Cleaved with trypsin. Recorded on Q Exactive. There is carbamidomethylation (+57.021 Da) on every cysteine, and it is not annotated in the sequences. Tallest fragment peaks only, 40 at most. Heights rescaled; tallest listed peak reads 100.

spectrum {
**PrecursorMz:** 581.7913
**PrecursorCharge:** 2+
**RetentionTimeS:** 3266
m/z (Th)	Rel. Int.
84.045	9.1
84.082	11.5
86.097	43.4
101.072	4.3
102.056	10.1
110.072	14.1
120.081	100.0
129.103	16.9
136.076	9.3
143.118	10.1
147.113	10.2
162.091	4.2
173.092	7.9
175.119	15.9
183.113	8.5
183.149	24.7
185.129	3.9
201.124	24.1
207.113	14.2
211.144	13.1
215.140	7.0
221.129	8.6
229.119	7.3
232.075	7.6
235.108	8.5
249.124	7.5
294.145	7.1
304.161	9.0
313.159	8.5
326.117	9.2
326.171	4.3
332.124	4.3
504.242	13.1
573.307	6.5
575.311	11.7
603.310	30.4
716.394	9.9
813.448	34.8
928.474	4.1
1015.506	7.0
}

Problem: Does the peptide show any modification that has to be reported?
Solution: The answer is no.

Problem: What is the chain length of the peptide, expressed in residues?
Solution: 10 amino acid residues.

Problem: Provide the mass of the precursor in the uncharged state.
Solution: Computed: 1161.568 Da. Method: (m/z − 1.00728) × 2.

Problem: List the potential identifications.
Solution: FSDPIVAEER - high

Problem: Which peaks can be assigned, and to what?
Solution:
y1	175.119
y2	304.161
y4	504.242
y5	603.310
y6	716.394
y7	813.448
y8	928.474
y9	1015.506
b2	235.108
b3-H2O	332.124
a2	207.113
internal PI-CO	183.149
internal PI	211.144
internal DPI	326.171
E-H2O immonium	84.045
L/I immonium	86.097
E immonium	102.056
F immonium	120.081